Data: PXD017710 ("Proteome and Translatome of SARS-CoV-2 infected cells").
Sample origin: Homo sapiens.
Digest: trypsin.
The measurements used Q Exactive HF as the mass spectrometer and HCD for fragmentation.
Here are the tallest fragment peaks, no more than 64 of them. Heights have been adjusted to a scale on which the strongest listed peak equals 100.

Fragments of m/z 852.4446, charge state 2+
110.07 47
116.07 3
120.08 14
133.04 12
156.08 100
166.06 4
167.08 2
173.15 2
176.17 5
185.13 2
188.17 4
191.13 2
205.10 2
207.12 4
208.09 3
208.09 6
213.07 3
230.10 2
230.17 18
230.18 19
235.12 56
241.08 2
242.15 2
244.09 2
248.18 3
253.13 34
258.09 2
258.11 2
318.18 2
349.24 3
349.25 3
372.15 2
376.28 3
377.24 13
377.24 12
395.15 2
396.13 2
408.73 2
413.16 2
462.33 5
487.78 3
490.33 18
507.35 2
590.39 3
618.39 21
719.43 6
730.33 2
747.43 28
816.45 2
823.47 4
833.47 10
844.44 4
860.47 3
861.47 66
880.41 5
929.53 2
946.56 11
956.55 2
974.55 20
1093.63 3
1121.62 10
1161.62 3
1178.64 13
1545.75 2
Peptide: [TMT6plex]-FIQENIFGIC[Carbamidomethyl]PH (very strong, 99%)
Theoretical neutral mass: 1702.8704 Da | Explained intensity: 83% | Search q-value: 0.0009 | Species: Homo sapiens | Observed mass: 1702.875 Da | Termini: one end was not made by the enzyme
Annotated peaks:
- y1 +H, 156.08
- y2 +P, 253.13
- y3 +C[Carbamidomethyl], 413.16
- y6 +FGI, 730.33
- b1 +[TMT6plex]-F, 377.24
- b2 +I, 490.33
- b3 +Q, 618.39
- b4 +E, 747.43
- b5 +N, 861.47
- b6 +I, 974.55
- b7 +F, 1121.62
- b8 +G, 1178.64
- y2-H2O, 235.12
- y3-H2O, 395.15
- b5-NH3, 844.44
- b6-H2O, 956.55
- b8-NH3, 1161.62
- a1, 349.24
- a2, 462.33
- a3, 590.39
- a4, 719.43
- a5, 833.47
- a6, 946.56
- a7, 1093.63
- internal FG, 205.10
- internal C[Carbamidomethyl]P-CO, 230.10
- internal IQ, 242.15
- internal EN, 244.09
- internal C[Carbamidomethyl]P, 258.09
- internal QE, 258.11
- internal IFG, 318.18
- internal QEN, 372.15
- immonium H, 110.07
- immonium F, 120.08
- immonium C(cam), 133.04
- tag ion, 230.17